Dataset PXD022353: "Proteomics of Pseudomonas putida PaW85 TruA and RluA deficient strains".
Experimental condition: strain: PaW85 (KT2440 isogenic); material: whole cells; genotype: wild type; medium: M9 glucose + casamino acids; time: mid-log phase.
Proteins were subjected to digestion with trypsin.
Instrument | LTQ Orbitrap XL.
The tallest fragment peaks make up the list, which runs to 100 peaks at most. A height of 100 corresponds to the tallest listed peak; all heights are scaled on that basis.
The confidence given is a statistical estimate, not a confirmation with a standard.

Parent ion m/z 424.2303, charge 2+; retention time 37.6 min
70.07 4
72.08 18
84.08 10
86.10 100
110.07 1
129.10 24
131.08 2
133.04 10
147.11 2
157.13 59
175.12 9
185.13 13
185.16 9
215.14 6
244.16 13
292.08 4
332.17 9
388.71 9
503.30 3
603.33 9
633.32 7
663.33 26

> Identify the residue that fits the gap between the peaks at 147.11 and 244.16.
Gap of 97.05 observed, consistent with residue mass 97.05 for proline (P).

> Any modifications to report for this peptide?
Yes, it carries carbamidomethylation on C3.

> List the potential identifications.
ALC[+57.0215]MKPK
Confidence: near certain

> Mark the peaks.
147.11,y1
244.16,y2
503.30,y4
663.33,y5
332.17,y5^2+
388.71,y6^2+
185.13,b2
129.10,y1-H2O
157.13,a2
292.08,int C[+57.0215]M
70.07,imm(P)
84.08,imm(K-NH3)
86.10,imm(L/I)
133.04,imm(C(cam))

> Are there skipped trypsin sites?
None present.

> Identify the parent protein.
Amino acid ABC transporter-ATP-binding subunit (yhdZ, Q88NB2), residues 163 to 169.

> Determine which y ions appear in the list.
y1, y2, y4, y5 and y6.